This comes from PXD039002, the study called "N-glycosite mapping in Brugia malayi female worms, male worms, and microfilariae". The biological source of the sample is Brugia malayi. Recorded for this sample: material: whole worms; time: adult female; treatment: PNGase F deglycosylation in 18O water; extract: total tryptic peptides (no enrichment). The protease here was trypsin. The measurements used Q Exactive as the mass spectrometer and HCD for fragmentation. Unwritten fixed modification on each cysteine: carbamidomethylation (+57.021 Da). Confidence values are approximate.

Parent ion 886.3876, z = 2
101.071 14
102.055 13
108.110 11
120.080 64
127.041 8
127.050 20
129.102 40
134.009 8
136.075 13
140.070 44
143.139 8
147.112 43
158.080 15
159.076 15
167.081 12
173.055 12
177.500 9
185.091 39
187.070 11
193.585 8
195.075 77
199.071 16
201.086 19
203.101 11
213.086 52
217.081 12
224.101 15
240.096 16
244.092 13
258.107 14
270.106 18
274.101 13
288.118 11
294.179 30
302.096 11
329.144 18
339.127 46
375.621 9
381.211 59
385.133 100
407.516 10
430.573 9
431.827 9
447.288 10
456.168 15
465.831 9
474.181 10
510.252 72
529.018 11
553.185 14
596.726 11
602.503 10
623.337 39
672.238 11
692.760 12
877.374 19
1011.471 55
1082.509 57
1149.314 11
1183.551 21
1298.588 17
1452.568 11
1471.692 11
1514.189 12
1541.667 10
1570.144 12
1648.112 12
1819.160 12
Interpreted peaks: 147.112 y1+ | 294.179 y2+ | 381.211 y3+ | 510.252 y4+ | 623.337 y5+ | 1011.471 y8+ | 1082.509 y9+ | 1183.551 y10+ | 1298.588 y11+ | 1541.667 y14+ | 288.118 b3+ | 474.181 b5+ | 129.102 y1-H2O+ | 213.086 b2-H2O+ | 270.106 b3-H2O+ | 385.133 b4-H2O+ | 456.168 b5-H2O+ | 672.238 b7-H2O+ | 102.055 a1+ | 203.101 a2+ | 877.374 precursor-H2O++ | 159.076 internal TG | 173.055 internal GD | 187.070 internal DA | 199.071 internal DT-H2O | 201.086 internal AE | 217.081 internal DT | 240.096 internal EQ-H2O | 244.092 internal GDA | 258.107 internal EQ | 274.101 internal TGD | 302.096 internal DAD | 329.144 internal AEQ | 101.071 immonium Q | 120.080 immonium F
Peptide call: ETGDADTAEQMIESFK
Certainty: 0.99
Also possible: n/a
Formula: C73H114N18O31S
Theoretical neutral mass: 1770.7618 Da
Backbone bonds with an ion: 11 of 15
Precursor neutral mass: 1770.761 Da